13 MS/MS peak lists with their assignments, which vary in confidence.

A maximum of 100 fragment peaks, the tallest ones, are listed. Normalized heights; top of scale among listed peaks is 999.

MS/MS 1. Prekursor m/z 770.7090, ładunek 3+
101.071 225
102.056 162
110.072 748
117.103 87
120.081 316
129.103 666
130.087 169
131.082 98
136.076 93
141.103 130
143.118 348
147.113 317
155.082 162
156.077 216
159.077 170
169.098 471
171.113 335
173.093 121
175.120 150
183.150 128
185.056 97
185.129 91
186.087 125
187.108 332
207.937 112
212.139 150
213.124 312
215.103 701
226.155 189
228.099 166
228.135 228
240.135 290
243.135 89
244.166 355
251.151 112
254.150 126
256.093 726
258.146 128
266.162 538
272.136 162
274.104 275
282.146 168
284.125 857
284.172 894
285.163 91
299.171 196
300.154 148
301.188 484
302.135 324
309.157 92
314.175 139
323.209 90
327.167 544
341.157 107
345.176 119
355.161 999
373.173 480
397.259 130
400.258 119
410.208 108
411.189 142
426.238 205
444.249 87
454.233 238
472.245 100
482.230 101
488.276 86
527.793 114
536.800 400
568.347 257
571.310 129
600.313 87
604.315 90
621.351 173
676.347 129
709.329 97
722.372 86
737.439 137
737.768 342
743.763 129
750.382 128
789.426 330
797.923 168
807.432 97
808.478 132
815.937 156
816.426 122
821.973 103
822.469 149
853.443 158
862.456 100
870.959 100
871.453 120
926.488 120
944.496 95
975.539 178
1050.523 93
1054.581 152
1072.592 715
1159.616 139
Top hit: VDSAVQGLEATS[Phospho]PPKESHIHK - 0.90 / VDSAVQGLEAT[Phospho]SPPKESHIHK - 0.10
Taxon: Neurospora crassa
Residues the ladder does not order: V1-D2, Q6-S12, P14-E16, S17-H18
Matched peaks (first sequence): 101.071 -> immonium Q; 102.056 -> immonium E; 110.072 -> immonium H; 129.103 -> y1-H2O; 130.087 -> y1-NH3; 147.113 -> y1; 187.108 -> a2; 215.103 -> b2; 240.135 -> int. SAV-H2O; 256.093 -> int. DSA-H2O; 258.146 -> int. SAV; 266.162 -> y2-H2O; 274.104 -> int. DSA; 282.146 -> int. GLE-H2O; 284.125 -> b3-H2O; 284.172 -> y2; 299.171 -> int. AVQ; 300.154 -> int. GLE; 302.135 -> b3; 323.209 -> int. PPK; 345.176 -> a4; 355.161 -> b4-H2O; 373.173 -> b4; 397.259 -> y3; 444.249 -> a5; 454.233 -> b5-H2O; 472.245 -> b5; 488.276 -> y8²⁺; 527.793 -> y9-H2O²⁺; 536.800 -> y9²⁺; 571.310 -> y10-H3PO4²⁺; 621.351 -> y5; 676.347 -> int. PPKESH; 870.959 -> y16-H3PO4²⁺; 871.453 -> y16-H3PO4²⁺+i; 975.539 -> y8; 1054.581 -> y9-H2O; 1072.592 -> y9

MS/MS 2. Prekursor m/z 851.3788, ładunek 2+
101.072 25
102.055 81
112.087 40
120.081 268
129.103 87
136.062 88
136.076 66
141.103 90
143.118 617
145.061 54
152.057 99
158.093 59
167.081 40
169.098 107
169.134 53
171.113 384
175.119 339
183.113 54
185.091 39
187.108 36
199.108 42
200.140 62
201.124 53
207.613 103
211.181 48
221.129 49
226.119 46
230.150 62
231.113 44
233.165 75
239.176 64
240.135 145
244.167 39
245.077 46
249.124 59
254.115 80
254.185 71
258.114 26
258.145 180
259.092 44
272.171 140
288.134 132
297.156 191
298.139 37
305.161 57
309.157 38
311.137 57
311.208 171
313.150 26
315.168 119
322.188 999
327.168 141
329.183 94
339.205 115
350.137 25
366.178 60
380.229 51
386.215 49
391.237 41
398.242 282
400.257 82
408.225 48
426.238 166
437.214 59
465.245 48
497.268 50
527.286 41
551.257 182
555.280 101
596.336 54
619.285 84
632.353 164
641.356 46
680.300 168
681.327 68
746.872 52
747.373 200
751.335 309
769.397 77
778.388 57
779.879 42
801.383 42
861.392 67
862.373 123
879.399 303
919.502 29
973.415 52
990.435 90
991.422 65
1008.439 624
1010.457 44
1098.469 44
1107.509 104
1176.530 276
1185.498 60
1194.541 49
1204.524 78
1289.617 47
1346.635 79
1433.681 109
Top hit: AVSGIS[Phospho]VEQAENDFR - 0.99
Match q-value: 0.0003
Taxon: Neurospora crassa
Residues the ladder does not order: A1-V2, I5-S6
Matched peaks: 101.072 -> immonium Q; 102.055 -> immonium E; 112.087 -> immonium R-NH3; 120.081 -> immonium F; 143.118 -> a2; 145.061 -> int. SG; 158.093 -> y1-NH3; 169.098 -> int. VS-H2O; 171.113 -> b2; 175.119 -> y1; 187.108 -> int. VS; 230.150 -> a3; 240.135 -> b3-H2O; 258.145 -> b3; 297.156 -> b4-H2O; 305.161 -> y2-NH3; 315.168 -> b4; 322.188 -> y2; 437.214 -> y3; 497.268 -> b6-H3PO4; 551.257 -> y4; 596.336 -> b7-H3PO4; 680.300 -> y5; 751.335 -> y6; 861.392 -> y7-H2O; 862.373 -> y7-NH3; 879.399 -> y7; 990.435 -> y8-H2O; 1008.439 -> y8; 1107.509 -> y9; 1176.530 -> y10-H3PO4; 1289.617 -> y11-H3PO4; 1346.635 -> y12-H3PO4

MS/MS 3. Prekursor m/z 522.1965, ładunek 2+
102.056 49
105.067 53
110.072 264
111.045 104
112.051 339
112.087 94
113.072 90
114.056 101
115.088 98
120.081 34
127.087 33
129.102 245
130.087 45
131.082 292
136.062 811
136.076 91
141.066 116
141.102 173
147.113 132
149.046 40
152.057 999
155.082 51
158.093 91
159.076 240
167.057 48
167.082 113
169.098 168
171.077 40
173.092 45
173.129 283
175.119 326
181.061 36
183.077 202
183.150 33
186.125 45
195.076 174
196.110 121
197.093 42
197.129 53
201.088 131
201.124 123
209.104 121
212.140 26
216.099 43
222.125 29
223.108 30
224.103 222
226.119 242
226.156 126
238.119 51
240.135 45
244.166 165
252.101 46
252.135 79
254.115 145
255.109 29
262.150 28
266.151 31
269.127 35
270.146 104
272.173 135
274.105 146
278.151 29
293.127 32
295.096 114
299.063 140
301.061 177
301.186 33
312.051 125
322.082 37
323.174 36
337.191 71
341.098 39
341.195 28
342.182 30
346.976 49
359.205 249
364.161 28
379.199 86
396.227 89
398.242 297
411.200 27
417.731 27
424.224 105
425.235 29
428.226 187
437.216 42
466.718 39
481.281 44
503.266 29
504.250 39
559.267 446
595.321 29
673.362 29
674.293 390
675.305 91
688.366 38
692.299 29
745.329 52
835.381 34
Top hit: [Acetyl]-ASADMS[Phospho]PSR - 0.99
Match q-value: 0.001
Taxon: Neurospora crassa
Residues the ladder does not order: A3-S6
Matched peaks: 112.087 -> immonium R-NH3; 114.056 -> b1; 158.093 -> y1-NH3; 173.092 -> a2; 175.119 -> y1; 183.077 -> b2-H2O; 201.088 -> b2; 254.115 -> b3-H2O; 262.150 -> y2; 274.105 -> int. SAD; 341.195 -> y3-H2O; 342.182 -> y3-NH3; 359.205 -> y3; 428.226 -> y4-H3PO4; 559.267 -> y5-H3PO4; 674.293 -> y6-H3PO4; 745.329 -> y7-H3PO4

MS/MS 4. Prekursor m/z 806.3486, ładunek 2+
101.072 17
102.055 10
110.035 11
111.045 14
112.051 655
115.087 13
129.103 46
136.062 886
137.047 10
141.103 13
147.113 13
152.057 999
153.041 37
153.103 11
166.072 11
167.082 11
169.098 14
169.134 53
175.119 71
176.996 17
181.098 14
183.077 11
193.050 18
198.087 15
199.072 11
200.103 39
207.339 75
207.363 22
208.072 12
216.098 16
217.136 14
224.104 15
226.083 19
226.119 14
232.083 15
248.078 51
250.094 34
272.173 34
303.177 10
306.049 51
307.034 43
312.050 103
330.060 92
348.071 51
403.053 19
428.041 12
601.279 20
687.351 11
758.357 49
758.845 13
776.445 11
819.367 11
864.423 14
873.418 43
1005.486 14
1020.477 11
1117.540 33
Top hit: AQNT[Phospho]PFGEQQQQR - 0.90
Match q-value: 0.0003
Taxon: Neurospora crassa
Residues the ladder does not order: A1-Q2, N3-T4, G7-E8
Matched peaks: 101.072 -> immonium Q; 102.055 -> immonium E; 175.119 -> y1; 183.077 -> b2-NH3; 200.103 -> b2; 303.177 -> y2; 687.351 -> y5; 873.418 -> y7; 1020.477 -> y8; 1117.540 -> y9

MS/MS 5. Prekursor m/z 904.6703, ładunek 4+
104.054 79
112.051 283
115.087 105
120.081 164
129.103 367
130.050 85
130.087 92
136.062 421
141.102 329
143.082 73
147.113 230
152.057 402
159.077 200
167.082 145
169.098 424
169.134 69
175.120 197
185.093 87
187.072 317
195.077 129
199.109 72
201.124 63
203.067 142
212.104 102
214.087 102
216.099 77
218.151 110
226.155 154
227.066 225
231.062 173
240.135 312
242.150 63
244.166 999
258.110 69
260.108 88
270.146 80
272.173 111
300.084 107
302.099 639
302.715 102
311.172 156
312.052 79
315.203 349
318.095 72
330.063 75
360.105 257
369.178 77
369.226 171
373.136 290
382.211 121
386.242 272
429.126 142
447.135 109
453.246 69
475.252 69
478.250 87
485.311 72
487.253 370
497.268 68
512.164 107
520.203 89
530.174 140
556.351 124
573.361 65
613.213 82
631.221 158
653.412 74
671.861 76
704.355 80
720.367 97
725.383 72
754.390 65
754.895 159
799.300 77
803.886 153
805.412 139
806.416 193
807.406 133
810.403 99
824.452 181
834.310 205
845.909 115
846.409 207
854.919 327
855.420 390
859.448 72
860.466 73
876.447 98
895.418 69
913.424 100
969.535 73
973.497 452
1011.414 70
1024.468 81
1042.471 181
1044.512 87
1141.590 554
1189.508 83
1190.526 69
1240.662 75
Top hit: [Acetyl]-SDDSTTNAPAAAAAS[Phospho]PTPAAEKEVVPAPATTQAGEAK - 0.55 / [Acetyl]-SDDSTTNAPAAAAASPT[Phospho]PAAEKEVVPAPATTQAGEAK - 0.30
Taxon: Neurospora crassa
Matched peaks (first sequence): 129.103 -> y1-H2O; 130.050 -> b1; 130.087 -> y1-NH3; 147.113 -> y1; 201.124 -> y2-NH3; 218.151 -> y2; 227.066 -> b2-H2O; 240.135 -> int. APA; 258.110 -> int. AGE; 270.146 -> int. TPA; 300.084 -> int. DDS-H2O; 311.172 -> int. APAA; 318.095 -> int. DDS; 360.105 -> b3; 369.178 -> int. PAAE; 382.211 -> int. PAAAA; 429.126 -> b4-H2O; 447.135 -> b4; 453.246 -> int. PAAAAA; 475.252 -> y5; 478.250 -> y10-H2O²⁺; 487.253 -> y10²⁺; 530.174 -> b5-H2O; 631.221 -> b6-H2O; 704.355 -> y7; 805.412 -> y8; 834.310 -> b8; 876.447 -> y9; 973.497 -> y10; 1141.590 -> y12; 1240.662 -> y13

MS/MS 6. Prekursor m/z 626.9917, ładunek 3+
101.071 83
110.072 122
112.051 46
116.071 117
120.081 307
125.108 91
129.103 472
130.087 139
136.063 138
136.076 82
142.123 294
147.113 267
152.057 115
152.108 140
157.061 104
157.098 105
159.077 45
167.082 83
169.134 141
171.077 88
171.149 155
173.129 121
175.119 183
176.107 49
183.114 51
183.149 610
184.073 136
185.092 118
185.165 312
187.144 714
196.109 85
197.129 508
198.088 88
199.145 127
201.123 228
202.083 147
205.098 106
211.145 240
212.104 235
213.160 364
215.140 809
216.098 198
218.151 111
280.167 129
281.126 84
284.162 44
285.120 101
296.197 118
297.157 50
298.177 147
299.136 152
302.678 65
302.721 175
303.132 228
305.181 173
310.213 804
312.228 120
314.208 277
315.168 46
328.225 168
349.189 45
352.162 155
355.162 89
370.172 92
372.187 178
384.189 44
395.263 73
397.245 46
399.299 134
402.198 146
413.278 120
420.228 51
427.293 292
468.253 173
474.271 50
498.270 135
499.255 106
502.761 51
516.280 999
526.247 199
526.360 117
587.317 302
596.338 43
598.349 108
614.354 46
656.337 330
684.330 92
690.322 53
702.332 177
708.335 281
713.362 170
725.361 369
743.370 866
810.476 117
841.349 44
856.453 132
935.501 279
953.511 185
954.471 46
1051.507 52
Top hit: LTLVVTNSPLSS[Phospho]APNSAK - 0.85 / LTLVVTNSPLS[Phospho]SAPNSAK - 0.10
Taxon: Neurospora crassa
Residues the ladder does not order: L1-T2, T6-S8, P9-L10, S11-S12, P14-N15
Matched peaks (first sequence): 129.103 -> y1-H2O; 130.087 -> y1-NH3; 147.113 -> y1; 157.098 -> int. SP-CO; 159.077 -> int. SA; 167.082 -> int. SP-H2O; 171.149 -> int. VV-CO; 183.149 -> int. PL-CO; 184.073 -> int. NS-H2O; 185.092 -> int. SP; 185.165 -> int. LV-CO; 187.144 -> a2; 197.129 -> b2-H2O; 198.088 -> int. TN-H2O; 199.145 -> int. VV; 201.123 -> y2-NH3; 202.083 -> int. NS; 211.145 -> int. PL; 212.104 -> int. PN; 213.160 -> int. LV; 215.140 -> b2; 216.098 -> int. TN; 218.151 -> y2; 280.167 -> int. SPL-H2O; 281.126 -> int. NSP-H2O; 285.120 -> int. TNS-H2O; 296.197 -> int. TLV-H2O; 297.157 -> int. VTN-H2O; 298.177 -> int. SPL; 299.136 -> int. NSP; 303.132 -> int. TNS; 305.181 -> y3; 310.213 -> b3-H2O; 312.228 -> int. LVV; 314.208 -> int. TLV; 315.168 -> int. VTN; 328.225 -> b3; 370.172 -> int. APNS; 372.187 -> y8-H3PO4²⁺; 399.299 -> a4; 402.198 -> y4-NH3; 413.278 -> int. TLVV; 427.293 -> b4; 498.270 -> y5-H2O; 499.255 -> y5-NH3; 516.280 -> y5; 526.247 -> y10²⁺; 526.360 -> b5; 587.317 -> y6; 656.337 -> y7-H3PO4; 743.370 -> y8-H3PO4; 810.476 -> b8-H2O; 841.349 -> y8; 856.453 -> y9-H3PO4; 953.511 -> y10-H3PO4

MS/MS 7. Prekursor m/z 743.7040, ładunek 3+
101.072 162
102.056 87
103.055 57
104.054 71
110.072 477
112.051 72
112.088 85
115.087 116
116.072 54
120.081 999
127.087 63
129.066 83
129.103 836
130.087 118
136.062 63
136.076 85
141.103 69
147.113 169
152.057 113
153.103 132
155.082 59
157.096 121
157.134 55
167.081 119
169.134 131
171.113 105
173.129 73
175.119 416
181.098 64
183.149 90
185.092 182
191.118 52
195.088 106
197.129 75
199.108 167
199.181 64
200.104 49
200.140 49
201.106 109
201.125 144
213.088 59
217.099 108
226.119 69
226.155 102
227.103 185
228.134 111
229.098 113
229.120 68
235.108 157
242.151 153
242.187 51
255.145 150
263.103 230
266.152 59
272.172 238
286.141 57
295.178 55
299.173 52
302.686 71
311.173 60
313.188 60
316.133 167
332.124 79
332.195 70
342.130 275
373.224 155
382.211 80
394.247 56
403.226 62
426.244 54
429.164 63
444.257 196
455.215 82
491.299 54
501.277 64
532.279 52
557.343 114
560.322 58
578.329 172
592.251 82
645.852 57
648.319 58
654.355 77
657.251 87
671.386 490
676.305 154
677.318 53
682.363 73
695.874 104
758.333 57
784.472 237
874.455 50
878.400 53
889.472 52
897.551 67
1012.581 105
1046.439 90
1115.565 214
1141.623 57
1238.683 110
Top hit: SPKS[Phospho]PVPMSPEDLINLATPR - 0.90 / S[Phospho]PKSPVPMSPEDLINLATPR - 0.05
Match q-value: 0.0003
Taxon: Neurospora crassa
Residues the ladder does not order: S1-P2, S4-V6, P7-S9
Matched peaks (first sequence): 102.056 -> immonium E; 104.054 -> immonium M; 112.088 -> immonium R-NH3; 157.096 -> b3²⁺; 167.081 -> b2-H2O; 175.119 -> y1; 185.092 -> b2; 255.145 -> y2-NH3; 272.172 -> y2; 295.178 -> b3-H2O; 299.173 -> int. NLA; 313.188 -> b3; 316.133 -> int. PMS; 342.130 -> int. PED; 373.224 -> y3; 382.211 -> b4-H3PO4; 426.244 -> y4-H2O; 429.164 -> int. SPED; 444.257 -> y4; 455.215 -> int. PEDL; 557.343 -> y5; 578.329 -> b6-H3PO4; 654.355 -> y6-NH3; 671.386 -> y6; 676.305 -> b6; 784.472 -> y7; 897.551 -> y8; 1012.581 -> y9; 1141.623 -> y10; 1238.683 -> y11

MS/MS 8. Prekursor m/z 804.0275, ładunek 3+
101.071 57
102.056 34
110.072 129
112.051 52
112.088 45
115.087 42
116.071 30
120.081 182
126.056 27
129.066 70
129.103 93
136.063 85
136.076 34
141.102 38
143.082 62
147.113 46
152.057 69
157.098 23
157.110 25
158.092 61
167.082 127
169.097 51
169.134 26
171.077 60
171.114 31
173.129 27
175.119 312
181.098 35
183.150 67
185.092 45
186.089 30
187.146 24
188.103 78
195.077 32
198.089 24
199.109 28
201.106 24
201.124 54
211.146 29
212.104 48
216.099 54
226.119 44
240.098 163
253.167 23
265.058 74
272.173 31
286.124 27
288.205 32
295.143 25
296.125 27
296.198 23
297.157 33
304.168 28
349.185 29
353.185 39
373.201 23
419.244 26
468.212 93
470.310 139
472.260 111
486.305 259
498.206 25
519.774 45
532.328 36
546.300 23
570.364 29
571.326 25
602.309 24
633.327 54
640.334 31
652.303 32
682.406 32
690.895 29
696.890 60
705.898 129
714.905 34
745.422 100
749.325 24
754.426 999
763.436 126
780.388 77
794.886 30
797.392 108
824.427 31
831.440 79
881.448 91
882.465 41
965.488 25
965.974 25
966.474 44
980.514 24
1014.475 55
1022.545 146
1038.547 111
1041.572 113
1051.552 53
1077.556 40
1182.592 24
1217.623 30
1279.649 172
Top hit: NTPS[Phospho]PTMANHPMGLGGGFTISSR - 0.80
Matched peaks: 110.072 -> immonium H; 112.088 -> immonium R-NH3; 120.081 -> immonium F; 157.110 -> y1-H2O; 158.092 -> y1-NH3; 175.119 -> y1; 188.103 -> a2; 198.089 -> b2-H2O; 216.099 -> b2; 295.143 -> b3-H2O; 296.125 -> b3-NH3; 349.185 -> y3; 640.334 -> y13²⁺; 824.427 -> y8; 881.448 -> y9; 965.974 -> y19²⁺; 966.474 -> y19²⁺+i; 1051.552 -> y11; 1182.592 -> y12; 1279.649 -> y13

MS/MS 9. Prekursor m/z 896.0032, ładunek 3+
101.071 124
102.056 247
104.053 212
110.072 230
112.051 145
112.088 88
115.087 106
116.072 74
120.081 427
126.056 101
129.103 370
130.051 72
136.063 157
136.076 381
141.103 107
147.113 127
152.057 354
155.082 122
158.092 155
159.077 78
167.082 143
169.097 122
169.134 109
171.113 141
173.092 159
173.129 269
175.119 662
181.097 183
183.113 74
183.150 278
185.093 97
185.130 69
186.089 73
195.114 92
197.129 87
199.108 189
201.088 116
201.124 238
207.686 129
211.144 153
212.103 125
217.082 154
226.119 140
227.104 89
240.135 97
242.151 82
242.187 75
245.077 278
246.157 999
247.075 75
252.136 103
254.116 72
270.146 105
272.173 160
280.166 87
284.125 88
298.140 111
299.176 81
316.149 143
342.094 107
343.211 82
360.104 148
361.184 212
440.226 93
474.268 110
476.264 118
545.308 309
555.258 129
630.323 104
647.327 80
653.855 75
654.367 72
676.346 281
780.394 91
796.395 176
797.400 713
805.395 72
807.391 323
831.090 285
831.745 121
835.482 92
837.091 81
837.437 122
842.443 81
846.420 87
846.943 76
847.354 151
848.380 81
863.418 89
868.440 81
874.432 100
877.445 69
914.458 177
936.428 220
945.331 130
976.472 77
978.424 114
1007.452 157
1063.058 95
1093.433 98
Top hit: DRVS[Phospho]DYEMDEDDEAEMMALDAR - 0.98
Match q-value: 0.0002
Taxon: Neurospora crassa
Residues the ladder does not order: D1-E7, M8-A14
Matched peaks: 102.056 -> immonium E; 104.053 -> immonium M; 112.088 -> immonium R-NH3; 136.076 -> immonium Y; 158.092 -> y1-NH3; 175.119 -> y1; 181.097 -> y3²⁺; 246.157 -> y2; 342.094 -> int. DED-H2O; 343.211 -> a3; 360.104 -> int. DED; 361.184 -> y3; 440.226 -> b4-H3PO4; 474.268 -> y4; 545.308 -> y5; 555.258 -> b5-H3PO4; 676.346 -> y6; 807.391 -> y7; 847.354 -> b7-H3PO4; 936.428 -> y8; 945.331 -> b7; 1093.433 -> b9-H3PO4

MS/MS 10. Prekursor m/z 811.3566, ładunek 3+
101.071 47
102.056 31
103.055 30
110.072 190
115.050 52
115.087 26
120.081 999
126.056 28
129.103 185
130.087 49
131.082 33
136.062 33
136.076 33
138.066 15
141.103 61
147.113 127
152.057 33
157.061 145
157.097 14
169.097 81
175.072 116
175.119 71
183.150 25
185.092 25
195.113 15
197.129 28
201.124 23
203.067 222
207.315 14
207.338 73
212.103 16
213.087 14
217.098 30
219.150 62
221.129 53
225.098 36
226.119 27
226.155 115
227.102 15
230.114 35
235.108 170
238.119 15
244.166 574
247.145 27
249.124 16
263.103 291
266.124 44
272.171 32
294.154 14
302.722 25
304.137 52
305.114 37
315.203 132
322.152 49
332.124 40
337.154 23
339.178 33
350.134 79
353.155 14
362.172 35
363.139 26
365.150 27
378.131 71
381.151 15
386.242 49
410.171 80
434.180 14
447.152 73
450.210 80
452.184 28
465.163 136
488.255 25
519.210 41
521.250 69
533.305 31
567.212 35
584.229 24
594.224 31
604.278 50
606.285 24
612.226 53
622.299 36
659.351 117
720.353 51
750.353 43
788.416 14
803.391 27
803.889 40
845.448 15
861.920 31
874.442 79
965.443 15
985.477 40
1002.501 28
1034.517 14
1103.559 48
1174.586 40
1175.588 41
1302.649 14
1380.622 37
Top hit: SDFDFVPSHQATQSQGS[Phospho]FAAPK - 0.65 / SDFDFVPSHQATQS[Phospho]QGSFAAPK - 0.30
Taxon: Neurospora crassa
Matched peaks (first sequence): 101.071 -> immonium Q; 110.072 -> immonium H; 120.081 -> immonium F; 129.103 -> y1-H2O; 130.087 -> y1-NH3; 141.103 -> int. AP-CO; 147.113 -> y1; 157.097 -> int. PS-CO; 169.097 -> int. AP; 175.072 -> a2; 185.092 -> int. PS; 197.129 -> int. VP; 203.067 -> b2; 212.103 -> int. TQ-H2O; 219.150 -> int. FV-CO; 225.098 -> int. SH; 226.155 -> y2-H2O; 230.114 -> int. TQ; 235.108 -> int. DF-CO; 244.166 -> y2; 247.145 -> int. FV; 263.103 -> int. DF; 266.124 -> int. HQ; 315.203 -> y3; 322.152 -> int. PSH; 332.124 -> b3-H2O; 350.134 -> b3; 353.155 -> int. SHQ; 362.172 -> int. DFV; 378.131 -> int. DFD; 386.242 -> y4; 410.171 -> int. FDF; 447.152 -> b4-H2O; 450.210 -> int. PSHQ; 465.163 -> b4; 521.250 -> int. PSHQA; 533.305 -> y5; 594.224 -> b5-H2O; 612.226 -> b5; 622.299 -> int. PSHQAT; 659.351 -> y7-H3PO4; 720.353 -> y14-H3PO4²⁺; 861.920 -> y17-H3PO4²⁺; 874.442 -> y9-H3PO4; 1002.501 -> y10-H3PO4; 1103.559 -> y11-H3PO4; 1174.586 -> y12-H3PO4; 1175.588 -> y12-H3PO4+i; 1302.649 -> y13-H3PO4

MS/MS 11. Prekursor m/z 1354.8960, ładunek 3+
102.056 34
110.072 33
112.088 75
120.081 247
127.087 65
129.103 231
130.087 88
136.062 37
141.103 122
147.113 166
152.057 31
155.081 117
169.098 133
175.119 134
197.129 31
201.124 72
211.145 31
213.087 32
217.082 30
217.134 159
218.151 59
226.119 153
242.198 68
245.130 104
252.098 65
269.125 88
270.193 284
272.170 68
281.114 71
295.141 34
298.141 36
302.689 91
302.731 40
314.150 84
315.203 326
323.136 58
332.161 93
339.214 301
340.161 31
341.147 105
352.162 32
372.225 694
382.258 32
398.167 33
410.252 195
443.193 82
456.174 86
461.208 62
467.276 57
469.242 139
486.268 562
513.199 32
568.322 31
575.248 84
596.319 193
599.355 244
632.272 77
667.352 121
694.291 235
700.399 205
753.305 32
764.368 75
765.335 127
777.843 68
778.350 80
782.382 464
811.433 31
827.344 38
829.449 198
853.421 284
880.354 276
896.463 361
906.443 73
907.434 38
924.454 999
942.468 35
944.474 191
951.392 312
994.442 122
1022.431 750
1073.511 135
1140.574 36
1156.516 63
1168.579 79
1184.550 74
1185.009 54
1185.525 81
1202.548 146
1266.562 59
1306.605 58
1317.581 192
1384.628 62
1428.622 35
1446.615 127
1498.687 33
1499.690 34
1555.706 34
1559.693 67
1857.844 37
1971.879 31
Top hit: RLS[Phospho]AGEADAAPFSENGPAGDDLS[Phospho]DLEDEEDETLNGPAK - 0.99
Taxon: Neurospora crassa
Residues the ladder does not order: R1-L2, S3-E6, P11-F12, S13-G16, P17-D24
Matched peaks: 102.056 -> immonium E; 112.088 -> immonium R-NH3; 120.081 -> immonium F; 127.087 -> b2-NH3²⁺; 129.103 -> y1-H2O; 130.087 -> y1-NH3; 141.103 -> int. AP-CO; 147.113 -> y1; 155.081 -> int. GP; 169.098 -> int. AP; 201.124 -> y2-NH3; 217.082 -> int. SE; 217.134 -> int. PF-CO; 218.151 -> y2; 226.119 -> int. GPA; 242.198 -> a2; 245.130 -> int. PF; 269.125 -> int. NGP; 270.193 -> b2; 314.150 -> int. PFS-H2O; 315.203 -> y3; 332.161 -> int. PFS; 339.214 -> b3-H3PO4; 340.161 -> int. NGPA; 341.147 -> int. PAGD; 372.225 -> y4; 398.167 -> int. ENGP; 410.252 -> b4-H3PO4; 456.174 -> int. PAGDD; 467.276 -> b5-H3PO4; 469.242 -> y5-NH3; 486.268 -> y5; 575.248 -> int. PFSEN; 596.319 -> b6-H3PO4; 599.355 -> y6; 632.272 -> int. PFSENG; 667.352 -> b7-H3PO4; 694.291 -> b6; 700.399 -> y7; 765.335 -> b7; 778.350 -> b16-H3PO4²⁺; 782.382 -> b8-H3PO4; 811.433 -> y8-H2O; 827.344 -> b16²⁺; 829.449 -> y8; 853.421 -> b9-H3PO4; 880.354 -> b8; 924.454 -> b10-H3PO4; 944.474 -> y9; 951.392 -> b9; 994.442 -> a10; 1022.431 -> b10; 1073.511 -> y10; 1156.516 -> y22-H3PO4²⁺; 1168.579 -> b12-H3PO4; 1184.550 -> y11-H2O; 1185.009 -> y23-H3PO4²⁺; 1185.525 -> y11-NH3; 1202.548 -> y11; 1266.562 -> b12; 1317.581 -> y12; 1384.628 -> b14-H3PO4; 1428.622 -> y13-H2O; 1446.615 -> y13; 1498.687 -> b15-H3PO4; 1499.690 -> b15-H3PO4+i; 1555.706 -> b16-H3PO4; 1559.693 -> y14; 1971.879 -> y18-H3PO4

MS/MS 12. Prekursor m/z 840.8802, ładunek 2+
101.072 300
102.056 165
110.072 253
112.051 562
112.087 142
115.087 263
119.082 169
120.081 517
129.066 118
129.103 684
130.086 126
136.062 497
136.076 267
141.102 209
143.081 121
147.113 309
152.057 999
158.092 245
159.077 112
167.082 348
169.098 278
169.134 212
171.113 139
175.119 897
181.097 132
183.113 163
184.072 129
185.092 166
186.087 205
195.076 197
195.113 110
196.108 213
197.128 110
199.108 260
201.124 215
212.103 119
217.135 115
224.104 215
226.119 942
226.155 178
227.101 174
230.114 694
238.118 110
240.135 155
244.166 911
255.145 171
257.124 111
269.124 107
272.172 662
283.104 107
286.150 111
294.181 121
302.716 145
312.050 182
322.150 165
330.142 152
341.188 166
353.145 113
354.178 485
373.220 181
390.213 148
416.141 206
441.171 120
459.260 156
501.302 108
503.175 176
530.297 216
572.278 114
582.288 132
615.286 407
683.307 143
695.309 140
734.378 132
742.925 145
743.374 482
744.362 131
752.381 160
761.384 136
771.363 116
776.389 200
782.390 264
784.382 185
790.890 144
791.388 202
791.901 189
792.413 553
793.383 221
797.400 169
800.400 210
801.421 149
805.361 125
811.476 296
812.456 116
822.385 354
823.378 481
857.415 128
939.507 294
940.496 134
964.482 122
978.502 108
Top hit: [Acetyl]-GSNDSS[Phospho]SLPALATNPK - 0.45 / [Acetyl]-GSNDSSS[Phospho]LPALATNPK - 0.40 / [Acetyl]-GSNDS[Phospho]SSLPALATNPK - 0.05
Taxon: Neurospora crassa
Matched peaks (first sequence): 129.103 -> y1-H2O; 130.086 -> y1-NH3; 147.113 -> y1; 159.077 -> a2; 226.155 -> y2-H2O; 244.166 -> y2; 283.104 -> b3-H2O; 341.188 -> y3-NH3; 416.141 -> b4; 459.260 -> y4; 503.175 -> b5; 530.297 -> y5; 791.901 -> parent-H3PO4²⁺; 811.476 -> y8

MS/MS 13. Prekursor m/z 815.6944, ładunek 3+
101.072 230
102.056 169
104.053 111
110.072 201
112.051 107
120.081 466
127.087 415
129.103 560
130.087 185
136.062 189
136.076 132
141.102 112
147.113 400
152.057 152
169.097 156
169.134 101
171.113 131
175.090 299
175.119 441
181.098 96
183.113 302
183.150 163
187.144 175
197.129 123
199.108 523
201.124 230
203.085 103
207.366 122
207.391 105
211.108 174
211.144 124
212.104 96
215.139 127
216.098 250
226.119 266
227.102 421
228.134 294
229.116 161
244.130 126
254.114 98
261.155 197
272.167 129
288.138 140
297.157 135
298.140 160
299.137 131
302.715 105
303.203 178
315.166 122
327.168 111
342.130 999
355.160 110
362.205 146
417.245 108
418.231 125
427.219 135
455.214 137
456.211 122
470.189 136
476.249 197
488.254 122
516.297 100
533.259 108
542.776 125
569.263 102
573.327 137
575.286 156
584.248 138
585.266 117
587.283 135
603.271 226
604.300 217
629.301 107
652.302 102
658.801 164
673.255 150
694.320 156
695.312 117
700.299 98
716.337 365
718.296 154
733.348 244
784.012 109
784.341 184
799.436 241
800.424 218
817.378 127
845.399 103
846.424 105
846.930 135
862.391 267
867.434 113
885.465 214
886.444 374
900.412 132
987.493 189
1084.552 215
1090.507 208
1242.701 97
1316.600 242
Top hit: FT[Phospho]DSGIDVTLPEDLEEQNTNK - 0.50 / FTDS[Phospho]GIDVTLPEDLEEQNTNK - 0.45
Taxon: Neurospora crassa
Matched peaks (first sequence): 101.072 -> immonium Q; 102.056 -> immonium E; 120.081 -> immonium F; 129.103 -> y1-H2O; 130.087 -> y1-NH3; 147.113 -> y1; 244.130 -> y2-NH3; 261.155 -> y2; 362.205 -> y3; 476.249 -> y4; 587.283 -> y5-NH3; 603.271 -> b6-H3PO4; 604.300 -> y5; 658.801 -> y11²⁺; 718.296 -> b7-H3PO4; 733.348 -> y6; 817.378 -> b8-H3PO4; 862.391 -> y7; 1090.507 -> y9; 1316.600 -> y11

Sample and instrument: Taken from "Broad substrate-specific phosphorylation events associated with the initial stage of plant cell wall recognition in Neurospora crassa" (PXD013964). The biological source of the sample is Neurospora crassa. The digestion used trypsin. Source instrument: Q Exactive.